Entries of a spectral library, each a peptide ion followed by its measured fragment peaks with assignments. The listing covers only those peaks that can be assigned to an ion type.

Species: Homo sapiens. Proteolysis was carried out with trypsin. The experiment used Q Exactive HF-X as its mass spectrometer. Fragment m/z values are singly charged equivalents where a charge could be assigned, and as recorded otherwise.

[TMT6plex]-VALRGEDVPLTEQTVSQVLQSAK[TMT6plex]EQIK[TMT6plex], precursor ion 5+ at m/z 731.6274
101.071 20 immonium Q | 102.055 14 immonium E | 173.129 7 int(TV-CO) | 201.124 7 int(TV) | 213.088 8 int(TE-H2O) | 216.099 25 int(SQ)
230.171 45 whole tag | 231.098 7 int(TE) | 315.167 14 int(VSQ) | 376.277 45 y1 | 489.361 14 y2 | 617.420 9 y3
746.465 7 y4 | 970.555 80 b7 | 1069.624 82 b8 | 1103.723 17 y5 | 1166.677 22 b9 | 1174.760 25 y6
1251.767 12 a10 | 1261.793 59 y7 | 1279.761 80 b10 | 1352.815 7 a11 | 1362.799 44 b11-H2O | 1380.809 61 b11
1389.851 57 y8 | 1481.858 10 a12 | 1491.842 19 b12-H2O | 1502.936 100 y9 | 1509.853 76 b12 | 1602.005 39 y10
1609.919 9 a13 | 1619.899 7 b13-H2O | 1637.912 49 b13 | 1720.949 87 b14-H2O | 1730.064 15 y11 | 1738.960 45 b14
1799.080 8 y12-H2O | 1817.097 53 y12 | 1820.008 8 b15-H2O | 1838.031 7 b15 | 1907.049 15 b16-H2O | 1916.167 8 y13
1925.064 11 b16
ID confidence: very high